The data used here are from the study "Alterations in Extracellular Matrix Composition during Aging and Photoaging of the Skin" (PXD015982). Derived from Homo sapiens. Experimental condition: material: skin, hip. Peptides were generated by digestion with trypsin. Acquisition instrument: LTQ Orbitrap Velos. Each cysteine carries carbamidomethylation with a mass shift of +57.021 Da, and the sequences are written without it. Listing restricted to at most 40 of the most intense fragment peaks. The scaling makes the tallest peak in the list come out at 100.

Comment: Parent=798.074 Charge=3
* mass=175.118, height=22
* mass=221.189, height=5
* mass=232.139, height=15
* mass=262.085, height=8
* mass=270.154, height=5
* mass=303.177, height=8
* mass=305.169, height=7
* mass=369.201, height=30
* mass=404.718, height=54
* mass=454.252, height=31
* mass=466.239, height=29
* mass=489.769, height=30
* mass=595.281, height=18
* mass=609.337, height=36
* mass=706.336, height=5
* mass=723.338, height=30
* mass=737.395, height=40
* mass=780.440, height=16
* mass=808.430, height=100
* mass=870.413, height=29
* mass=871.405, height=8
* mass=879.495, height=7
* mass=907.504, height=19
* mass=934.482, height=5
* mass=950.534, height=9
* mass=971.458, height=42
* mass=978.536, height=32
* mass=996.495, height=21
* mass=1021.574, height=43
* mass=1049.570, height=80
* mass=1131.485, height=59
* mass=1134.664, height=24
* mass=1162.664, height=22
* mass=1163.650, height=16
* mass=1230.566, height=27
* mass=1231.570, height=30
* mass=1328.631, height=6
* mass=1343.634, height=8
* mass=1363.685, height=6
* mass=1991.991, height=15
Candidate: (+42.01)-ARPLEQAVAAIVCTFQEYAGR
Assignment confidence: 0.99
Molecular formula: C105H166N30O32S
Monoisotopic mass: 2391.2005 Da
Explained intensity: 89%
Source protein: Protein S100-A3 (S100A3, P33764)
Protein positions: 2-22
Species: Homo sapiens
Observed mass: 2391.200 Da
Peak assignments:
mz,ion
175.118,y1
232.139,y2
262.085,internal-CT
270.154,b2
303.177,y3
305.169,b5^2
369.201,b6^2
404.718,b7^2
454.252,b8^2
466.239,y4
489.769,b9^2
595.281,y5
609.337,b5
723.338,y6
737.395,b6
808.430,b7
870.413,y7
907.504,b8
950.534,a9
971.458,y8
978.536,b9
1021.574,a10
1049.570,b10
1131.485,y9
1134.664,a11
1162.664,b11
1230.566,y10
1231.570,y10 iso1
1343.634,y11